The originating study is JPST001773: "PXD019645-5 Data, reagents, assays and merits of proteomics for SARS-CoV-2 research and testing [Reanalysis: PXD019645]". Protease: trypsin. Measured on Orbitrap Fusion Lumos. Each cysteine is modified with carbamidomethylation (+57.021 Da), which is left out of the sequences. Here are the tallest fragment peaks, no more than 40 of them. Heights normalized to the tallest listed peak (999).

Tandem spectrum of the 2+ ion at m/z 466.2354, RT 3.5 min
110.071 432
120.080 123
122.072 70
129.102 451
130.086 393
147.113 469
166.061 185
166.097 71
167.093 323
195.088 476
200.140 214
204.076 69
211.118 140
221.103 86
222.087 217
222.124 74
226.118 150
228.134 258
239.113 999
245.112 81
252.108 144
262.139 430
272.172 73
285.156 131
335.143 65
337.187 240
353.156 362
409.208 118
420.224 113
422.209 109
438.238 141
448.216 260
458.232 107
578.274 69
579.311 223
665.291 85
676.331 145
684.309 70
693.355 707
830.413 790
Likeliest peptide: THNIGFDK
Certainty: 99%
Calculated monoisotopic mass: 930.4559 Da | Matched intensity: 73% | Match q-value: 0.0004
Peak assignments:
110.071 432 H immonium
120.080 123 F immonium
122.072 70 ?
129.102 451 y1-H2O
130.086 393 y1-NH3
147.113 469 y1
166.061 185 ?
166.097 71 ?
167.093 323 ?
195.088 476 ?
200.140 214 internal-NI-CO
204.076 69 ?
211.118 140 a2
221.103 86 b2-H2O
222.087 217 ?
222.124 74 ?
226.118 150 ?
228.134 258 internal-NI
239.113 999 b2
245.112 81 y2-NH3
252.108 144 internal-HN
262.139 430 y2
272.172 73 ?
285.156 131 internal-NIG
335.143 65 b3-H2O
337.187 240 ?
353.156 362 b3
409.208 118 y3
420.224 113 ?
422.209 109 ?
438.238 141 ?
448.216 260 y4-H2O
458.232 107 ?
578.274 69 ?
579.311 223 y5
665.291 85 ?
676.331 145 y6-NH3
684.309 70 ?
693.355 707 y6
830.413 790 y7